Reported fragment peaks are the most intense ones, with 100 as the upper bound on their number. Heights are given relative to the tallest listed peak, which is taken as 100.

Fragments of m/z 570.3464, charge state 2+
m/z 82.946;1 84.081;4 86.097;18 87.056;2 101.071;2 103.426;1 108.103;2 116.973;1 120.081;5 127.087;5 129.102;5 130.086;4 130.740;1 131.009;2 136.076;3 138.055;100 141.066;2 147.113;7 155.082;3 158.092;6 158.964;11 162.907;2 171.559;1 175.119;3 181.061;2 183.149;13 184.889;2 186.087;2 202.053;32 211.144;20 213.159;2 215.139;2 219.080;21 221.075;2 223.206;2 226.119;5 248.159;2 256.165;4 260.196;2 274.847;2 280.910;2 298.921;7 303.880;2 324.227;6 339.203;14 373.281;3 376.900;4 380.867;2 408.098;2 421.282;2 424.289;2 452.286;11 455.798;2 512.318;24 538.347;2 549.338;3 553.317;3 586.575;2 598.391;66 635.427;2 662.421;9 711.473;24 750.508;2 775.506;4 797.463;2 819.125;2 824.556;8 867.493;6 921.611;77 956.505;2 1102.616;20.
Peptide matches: {"AM[Oxidation]PIIPQLLK": "almost certain"}
Modified residues: oxidation on M2
Molecular formula: C53H94N12O13S
Calculated monoisotopic mass: 1138.6784 Da
Precursor error: -0.1 ppm
Explained intensity: 47%
Bonds covered: 7 of 9
Neutral mass: 1138.678 Da
Order not fixed by the main ion series: A1-M2, P6-Q7
Peaks accounted for: {"y8": 921.611, "y5": 598.391, "y6": 711.473, "b2": 219.080, "immonium L/I": 86.097, "int(IPQ)": 339.203, "int(IIPQ)": 452.286, "int(PIIPQL)": 662.421, "y7": 824.556, "y1": 147.113, "int(PII)": 324.227, "y1-H2O": 129.102, "immonium K-NH3": 84.081, "y1-NH3": 130.086, "b2-CH4SO": 155.082, "int(PIIPQ)": 549.338, "y3": 373.281, "precursor-CH4SO++": 538.347, "immonium Q": 101.071, "y2": 260.196, "int(PIIP)": 421.282}

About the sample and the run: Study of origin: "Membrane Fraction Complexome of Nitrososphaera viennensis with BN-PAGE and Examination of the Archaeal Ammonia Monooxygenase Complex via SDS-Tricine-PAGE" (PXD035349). The sample originates from Nitrososphaera viennensis EN76. Sample details: strain: EN76; material: membrane fraction; medium: freshwater medium with ammonium chloride and pyruvate; setting: continuous bioreactor culture; extract: n-dodecyl-beta-D-maltoside solubilised membrane proteins, gel bands. The sample was digested using trypsin. What were the spectra measured on? Q Exactive HF. Charge deconvolution was applied to those fragments whose charge was readable.